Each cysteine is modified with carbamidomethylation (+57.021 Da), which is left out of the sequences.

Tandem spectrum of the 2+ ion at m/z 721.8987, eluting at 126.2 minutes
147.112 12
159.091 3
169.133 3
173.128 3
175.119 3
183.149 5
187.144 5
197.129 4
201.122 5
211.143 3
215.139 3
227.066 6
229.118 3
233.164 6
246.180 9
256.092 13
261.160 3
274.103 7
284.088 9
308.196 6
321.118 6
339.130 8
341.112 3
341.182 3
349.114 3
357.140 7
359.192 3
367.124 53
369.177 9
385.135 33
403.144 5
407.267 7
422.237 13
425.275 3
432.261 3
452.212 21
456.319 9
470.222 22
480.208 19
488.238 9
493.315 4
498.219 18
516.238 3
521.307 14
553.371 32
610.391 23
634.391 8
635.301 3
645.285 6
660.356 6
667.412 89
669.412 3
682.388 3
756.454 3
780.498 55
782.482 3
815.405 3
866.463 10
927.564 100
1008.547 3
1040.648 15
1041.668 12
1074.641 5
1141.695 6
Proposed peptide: EN[Deamidated]GTIFLGGPPLVK
Estimated probability: 0.98
Alternatives: none found
Chemical formula: C67H107N15O20
Matched intensity: 61%
Order not shown by the fragments: E1-G3, P11-L12
Labelled peaks:
- y9, 927.564
- y7, 667.412
- y8, 780.498
- b4-H2O, 385.135
- y5, 553.371
- y6, 610.391
- b5-H2O, 498.219
- y10, 1040.648
- y1, 147.112
- y4, 456.319
- b3-H2O, 284.088
- y2, 246.180
- a3, 274.103
- internal PPLV, 407.267
- y11, 1141.695
- internal IF-CO, 233.164
- internal PPL, 308.196
- b2-H2O, 227.066
- b6-H2O, 645.285
- internal TI-CO, 187.144
- internal PL-CO, 183.149
- b4, 403.144
- internal TI-H2O, 197.129
- internal IF, 261.160
- internal PL, 211.143
- internal TI, 215.139

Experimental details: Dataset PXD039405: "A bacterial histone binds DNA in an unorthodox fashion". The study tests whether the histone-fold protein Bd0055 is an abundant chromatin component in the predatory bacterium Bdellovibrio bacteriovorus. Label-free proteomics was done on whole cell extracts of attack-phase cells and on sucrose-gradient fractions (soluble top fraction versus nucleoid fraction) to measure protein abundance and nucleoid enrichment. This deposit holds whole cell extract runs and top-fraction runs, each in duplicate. Protease: trypsin. Peptides were fragmented with HCD.